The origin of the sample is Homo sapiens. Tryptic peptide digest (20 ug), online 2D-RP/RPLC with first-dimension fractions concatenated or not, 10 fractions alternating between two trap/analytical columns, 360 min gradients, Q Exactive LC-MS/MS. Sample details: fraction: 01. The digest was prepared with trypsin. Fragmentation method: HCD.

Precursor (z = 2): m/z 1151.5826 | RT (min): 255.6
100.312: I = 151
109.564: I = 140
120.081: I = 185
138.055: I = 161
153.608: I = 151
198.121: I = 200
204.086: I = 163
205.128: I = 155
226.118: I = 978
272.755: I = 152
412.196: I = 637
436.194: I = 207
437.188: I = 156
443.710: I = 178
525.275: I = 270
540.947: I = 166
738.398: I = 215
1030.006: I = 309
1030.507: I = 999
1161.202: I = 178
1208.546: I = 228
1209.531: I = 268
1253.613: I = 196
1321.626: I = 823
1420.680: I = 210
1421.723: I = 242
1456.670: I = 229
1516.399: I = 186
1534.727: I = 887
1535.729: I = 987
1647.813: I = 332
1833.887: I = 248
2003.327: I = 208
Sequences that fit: {"LEPQWINVLQEDSVTLTC(cam)R with an M+1 precursor": "90%"}
Molecular formula: C100H161N27O33S
Intensity explained: 57%
Bonds covered: 8 of 18
Stretches of unproven order: L1-E2, P3-Q4, Q10-L16, T17-R19
Peak annotations:
100.312: I = 151 <unassigned>
109.564: I = 140 <unassigned>
120.081: I = 185 <unassigned>
138.055: I = 161 <unassigned>
153.608: I = 151 <unassigned>
198.121: I = 200 <unassigned>
204.086: I = 163 <unassigned>
205.128: I = 155 <unassigned>
226.118: I = 978 <unassigned>
272.755: I = 152 <unassigned>
412.196: I = 637 <int PQW>
436.194: I = 207 <y3+>
437.188: I = 156 <unassigned>
443.710: I = 178 <unassigned>
525.275: I = 270 <int PQWI>
540.947: I = 166 <unassigned>
738.398: I = 215 <unassigned>
1030.006: I = 309 <y17++>
1030.507: I = 999 <y17++ 13C>
1161.202: I = 178 <unassigned>
1208.546: I = 228 <y10+>
1209.531: I = 268 <unassigned>
1253.613: I = 196 <unassigned>
1321.626: I = 823 <y11+>
1420.680: I = 210 <y12+>
1421.723: I = 242 <unassigned>
1456.670: I = 229 <unassigned>
1516.399: I = 186 <unassigned>
1534.727: I = 887 <y13+>
1535.729: I = 987 <b13-NH3+>
1647.813: I = 332 <y14+>
1833.887: I = 248 <y15+>
2003.327: I = 208 <unassigned>